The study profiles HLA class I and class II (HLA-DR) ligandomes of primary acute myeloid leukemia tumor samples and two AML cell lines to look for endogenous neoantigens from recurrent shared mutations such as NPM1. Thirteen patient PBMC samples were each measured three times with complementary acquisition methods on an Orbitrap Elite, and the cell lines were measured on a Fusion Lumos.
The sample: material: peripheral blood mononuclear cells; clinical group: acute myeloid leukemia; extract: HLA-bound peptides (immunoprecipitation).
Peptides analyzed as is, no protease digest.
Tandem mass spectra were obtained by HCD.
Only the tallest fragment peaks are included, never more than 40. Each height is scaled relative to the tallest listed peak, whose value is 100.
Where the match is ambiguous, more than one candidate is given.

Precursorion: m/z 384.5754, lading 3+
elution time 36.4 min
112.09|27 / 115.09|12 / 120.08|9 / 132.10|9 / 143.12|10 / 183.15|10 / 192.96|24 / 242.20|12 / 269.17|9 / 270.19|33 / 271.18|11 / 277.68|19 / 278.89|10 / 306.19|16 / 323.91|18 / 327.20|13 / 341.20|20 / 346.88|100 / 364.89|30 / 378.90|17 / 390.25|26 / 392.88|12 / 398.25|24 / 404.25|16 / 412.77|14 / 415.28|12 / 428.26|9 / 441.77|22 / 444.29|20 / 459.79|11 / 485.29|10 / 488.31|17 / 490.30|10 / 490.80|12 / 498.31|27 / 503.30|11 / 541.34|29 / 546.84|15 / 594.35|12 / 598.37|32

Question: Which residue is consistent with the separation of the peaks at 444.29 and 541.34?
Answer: Between the peaks lies a gap of 97.05, matching proline (P), for which the residue mass is 97.05.

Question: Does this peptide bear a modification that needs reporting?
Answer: None to report.

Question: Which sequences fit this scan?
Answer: RIQRGPVRGI
Certainty: almost certain, 99%

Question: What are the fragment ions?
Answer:
112.09,imm. R-NH3
132.10,y1
242.20,a2
269.17,b4-NH3++
270.19,b2
271.18,y5++
277.68,b4++
306.19,b5++
378.90,precursor-NH3+++
398.25,b3
404.25,b7++
441.77,y8++
444.29,y4
498.31,y9++
541.34,y5
594.35,b5-NH3
598.37,y6

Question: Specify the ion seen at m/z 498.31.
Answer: The peak at m/z 498.31 comes from y9++, that is, the last 9 residues (IQRGPVRGI), charge 2+.

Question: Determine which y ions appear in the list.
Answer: y1, y4, y5, y6, y8 and y9.

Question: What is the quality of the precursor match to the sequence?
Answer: m/z calculated: 384.5755. Resulting error: -0.3 ppm.

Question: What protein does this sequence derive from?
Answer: Small ribosomal subunit protein eS17 (RPS17, P08708), residues 60 to 69.